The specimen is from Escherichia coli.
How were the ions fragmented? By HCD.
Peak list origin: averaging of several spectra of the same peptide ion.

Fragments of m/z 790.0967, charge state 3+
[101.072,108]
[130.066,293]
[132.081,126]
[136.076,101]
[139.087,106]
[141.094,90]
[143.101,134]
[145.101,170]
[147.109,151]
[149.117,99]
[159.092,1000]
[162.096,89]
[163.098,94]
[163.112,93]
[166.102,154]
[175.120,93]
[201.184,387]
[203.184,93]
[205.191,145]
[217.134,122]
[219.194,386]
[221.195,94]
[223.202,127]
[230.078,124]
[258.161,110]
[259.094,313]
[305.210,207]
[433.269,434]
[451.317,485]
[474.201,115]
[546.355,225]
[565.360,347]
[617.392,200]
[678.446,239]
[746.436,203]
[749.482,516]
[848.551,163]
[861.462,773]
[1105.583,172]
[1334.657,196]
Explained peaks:
451.317: y1
565.360: y2
678.446: y3
749.482: y4
848.551: y5
433.269: b1
546.355: b2
617.392: b3
746.436: b4
861.462: b5
1105.583: b7
1334.657: b9
230.078: NN(+0.98) internal
474.201: DPFN internal
101.072: Imm-Q
159.092: Imm-W
305.210: tag ion
Interpretation: (+304.21)-QLAEDPFNN(+0.98)WVALNK(+304.21)
Reliability: 60%
Runners-up: (+304.21)-QLAEDPFN(+0.98)NWVALNK(+304.21) 40%
Species: Escherichia coli